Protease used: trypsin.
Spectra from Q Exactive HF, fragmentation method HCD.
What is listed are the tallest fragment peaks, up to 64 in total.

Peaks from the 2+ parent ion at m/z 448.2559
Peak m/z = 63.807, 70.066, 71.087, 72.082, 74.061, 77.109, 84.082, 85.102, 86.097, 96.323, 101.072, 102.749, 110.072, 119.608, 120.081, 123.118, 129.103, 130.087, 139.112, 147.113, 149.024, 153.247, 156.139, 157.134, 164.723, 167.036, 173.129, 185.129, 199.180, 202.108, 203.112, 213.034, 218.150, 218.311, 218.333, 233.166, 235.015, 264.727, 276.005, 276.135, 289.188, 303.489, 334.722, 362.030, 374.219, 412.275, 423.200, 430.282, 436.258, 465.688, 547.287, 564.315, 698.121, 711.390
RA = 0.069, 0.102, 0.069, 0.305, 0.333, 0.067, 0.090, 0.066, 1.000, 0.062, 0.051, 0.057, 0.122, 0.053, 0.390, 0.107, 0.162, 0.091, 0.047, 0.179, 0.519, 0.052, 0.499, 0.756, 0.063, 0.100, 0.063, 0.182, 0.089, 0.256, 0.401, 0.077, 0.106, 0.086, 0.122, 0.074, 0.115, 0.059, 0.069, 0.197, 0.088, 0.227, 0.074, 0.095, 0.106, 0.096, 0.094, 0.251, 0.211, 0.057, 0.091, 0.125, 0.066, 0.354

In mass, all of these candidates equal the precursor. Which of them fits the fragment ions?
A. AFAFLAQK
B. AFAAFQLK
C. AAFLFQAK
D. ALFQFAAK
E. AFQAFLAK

The answer is D. b and y ions matched: 1 for A, 1 for B, 2 for C, 7 for D and 2 for E.

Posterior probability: 99%
Assigned peaks:
immonium L/I 86.097
a2 157.134
immonium F 120.081
y6 711.390
y4 436.258
b2 185.129
y1 147.113
y1-H2O 129.103
y5 564.315
y2 218.150
y1-NH3 130.087
y5-NH3 547.287
immonium K-NH3 84.082
y3 289.188
immonium Q 101.072